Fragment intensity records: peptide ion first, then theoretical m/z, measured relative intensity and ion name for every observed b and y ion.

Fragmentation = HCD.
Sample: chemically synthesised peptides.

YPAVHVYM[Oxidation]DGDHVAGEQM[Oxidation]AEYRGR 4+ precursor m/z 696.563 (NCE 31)
175.119: 8 "y1"; 261.123: 34 "b2"; 276.156: 11 "y4++"; 332.160: 41 "b3";
431.229: 25 "b4"; 507.241: 26 "y13+++"; 513.743: 10 "y8++"; 564.590: 45 "y15+++";
568.288: 11 "b5"; 602.932: 11 "y16+++"; 606.775: 22 "y10++"; 642.294: 100 "y11++";
667.356: 16 "b6"; 691.828: 54 "y12++"; 701.298: 59 "b12++"; 706.299: 23 "y18+++";
739.321: 27 "y19+++"; 750.832: 10 "b13++"; 760.357: 34 "y13++"; 785.008: 70 "y20+++";
786.351: 10 "b14++"; 814.862: 13 "b15++"; 818.030: 17 "y21+++"; 841.710: 26 "y22+++";
846.381: 19 "y15++"; 874.060: 11 "y23+++"; 1058.944: 20 "y18++"; 1092.482: 9 "b9"

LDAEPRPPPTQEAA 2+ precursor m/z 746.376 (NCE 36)
161.092: 22 "y2"; 229.118: 100 "b2"; 290.135: 3 "y3"; 300.155: 54 "b3";
390.206: 14 "b7++"; 418.193: 1 "y4"; 429.198: 19 "b4"; 438.732: 12 "b8++";
487.259: 4 "b9++"; 526.251: 1 "b5"; 532.280: 1 "y10++"; 537.783: 3 "b10++";
601.812: 4 "b11++"; 616.294: 4 "y6"; 666.333: 6 "b12++"; 682.352: 62 "b6";
701.852: 1 "b13++"; 713.346: 20 "y7"; 779.405: 7 "b7"; 810.399: 31 "y8";
876.457: 9 "b8"; 966.500: 3 "y9"; 973.510: 1 "b9"; 1063.553: 58 "y10";
1074.558: 21 "b10"; 1192.596: 3 "y11"; 1202.616: 13 "b11"; 1263.633: 6 "y12";
1331.659: 5 "b12"; 1378.660: 2 "y13"

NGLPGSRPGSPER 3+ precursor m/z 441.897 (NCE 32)
172.072: 15 "b2"; 175.119: 8 "y1"; 285.156: 11 "b3"; 321.664: 1 "y6++";
401.214: 1 "y3"; 443.230: 1 "y8++"; 462.238: 1 "b10++"; 471.741: 10 "y9++";
488.246: 1 "y4"; 520.268: 100 "y10++"; 545.268: 1 "y5"; 576.810: 2 "y11++";
605.320: 3 "y12++"; 642.321: 8 "y6"

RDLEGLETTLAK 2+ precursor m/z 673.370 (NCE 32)
147.113: 82 "y1"; 218.150: 100 "y2"; 272.135: 12 "b2"; 331.234: 25 "y3";
407.209: 15 "b7++"; 432.282: 12 "y4"; 514.262: 29 "b4"; 533.329: 16 "y5";
571.283: 23 "b5"; 662.372: 10 "y6"; 684.367: 45 "b6"; 813.410: 61 "b7";
914.458: 27 "b8"; 1015.505: 84 "b9"; 1128.589: 61 "b10"; 1199.627: 76 "b11"

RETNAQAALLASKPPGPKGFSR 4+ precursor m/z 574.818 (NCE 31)
175.119: 4 "y1"; 286.151: 3 "b2"; 286.643: 15 "b5++"; 350.672: 25 "b6++";
386.191: 56 "b7++"; 387.199: 6 "b3"; 410.231: 12 "y12+++"; 421.709: 25 "b8++";
423.235: 3 "y8++"; 447.926: 20 "y13+++"; 471.761: 71 "y9++"; 478.251: 13 "b9++";
485.621: 11 "y14+++"; 501.242: 15 "b4"; 509.300: 4 "y15+++"; 532.979: 5 "y16+++";
534.793: 3 "b10++"; 535.809: 17 "y10++"; 572.279: 18 "b5"; 579.325: 37 "y11++";
594.336: 5 "y5"; 614.844: 100 "y12++"; 671.385: 83 "y13++"; 700.337: 21 "b6";
727.928: 34 "y14++"; 763.446: 23 "y15++"; 771.374: 29 "b7"; 798.965: 15 "y16++";
842.411: 48 "b8"; 845.463: 9 "y8"; 942.516: 40 "y9"; 944.524: 6 "b19++";
955.496: 26 "b9"

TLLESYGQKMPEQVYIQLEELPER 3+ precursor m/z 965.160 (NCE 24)
175.119: 24 "y1"; 215.139: 38 "b2"; 328.223: 19 "b3"; 401.214: 100 "y3";
457.266: 13 "b4"; 514.298: 37 "y4"; 563.809: 10 "y9++"; 643.341: 31 "y5";
645.340: 11 "y10++"; 689.340: 12 "b12++"; 707.361: 9 "b6"; 753.369: 27 "b13++";
772.384: 69 "y6"; 802.903: 63 "b14++"; 871.952: 16 "y14++"; 884.435: 62 "b15++";
885.468: 80 "y7"; 892.441: 16 "b8"; 937.472: 26 "y15++"; 1005.006: 17 "b17++";
1013.526: 90 "y8"; 1020.536: 17 "b9"; 1061.548: 21 "b18++"; 1126.610: 53 "y9";
1151.577: 49 "b10"; 1175.591: 13 "y19++"; 1190.591: 14 "b20++"; 1219.107: 17 "y20++";
1289.674: 43 "y10"; 1340.170: 28 "y22++"; 1388.742: 12 "y11"; 1604.799: 12 "b14"

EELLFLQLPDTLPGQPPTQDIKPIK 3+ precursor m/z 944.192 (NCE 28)
147.113: 3 "y1"; 259.092: 49 "b2"; 260.197: 1 "y2"; 357.250: 29 "y3";
372.177: 77 "b3"; 485.261: 33 "b4"; 485.345: 7 "y4"; 568.837: 86 "y10++";
598.429: 9 "y5"; 632.329: 26 "b5"; 632.867: 1 "y11++"; 661.377: 1 "y12++";
709.904: 61 "y13++"; 713.456: 4 "y6"; 745.413: 16 "b6"; 766.446: 5 "y14++";
816.970: 5 "y15++"; 841.514: 2 "y7"; 873.472: 18 "b7"; 874.483: 8 "y16++";
923.009: 100 "y17++"; 942.562: 1 "y8"; 979.552: 36 "y18++"; 986.556: 19 "b8";
1039.615: 8 "y9"; 1043.581: 20 "y19++"; 1083.609: 1 "b9"; 1100.123: 28 "y20++";
1136.667: 70 "y10"; 1173.657: 28 "y21++"; 1230.199: 8 "y22++"; 1264.726: 1 "y11";
1286.741: 2 "y23++"; 1299.683: 3 "b11"; 1321.747: 4 "y12"; 1412.767: 3 "b12";
1418.800: 49 "y13"; 1531.884: 2 "y14"; 1632.932: 2 "y15"; 1694.900: 1 "b15";
1845.012: 5 "y17"

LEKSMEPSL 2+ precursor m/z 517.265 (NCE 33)
132.102: 44 "y1"; 219.134: 43 "y2"; 243.134: 32 "b2"; 316.187: 100 "y3";
359.676: 3 "b6++"; 371.229: 6 "b3"; 408.202: 19 "b7++"; 445.229: 4 "y4";
458.261: 10 "b4"; 589.301: 15 "b5"; 718.344: 65 "b6"; 791.397: 44 "y7";
815.397: 3 "b7"; 902.429: 23 "b8"; 920.439: 17 "y8"

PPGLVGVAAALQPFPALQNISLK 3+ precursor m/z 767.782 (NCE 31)
147.113: 8 "y1"; 347.229: 6 "y3"; 365.218: 8 "b4"; 464.287: 10 "b5";
492.298: 54 "y9++"; 574.356: 8 "y5"; 614.358: 18 "y11++"; 620.377: 14 "b7";
702.414: 6 "y6"; 762.451: 37 "b9"; 815.499: 13 "y7"; 833.488: 96 "b10";
946.572: 25 "b11"; 983.588: 100 "y9"; 1074.631: 43 "b12"; 1227.710: 79 "y11"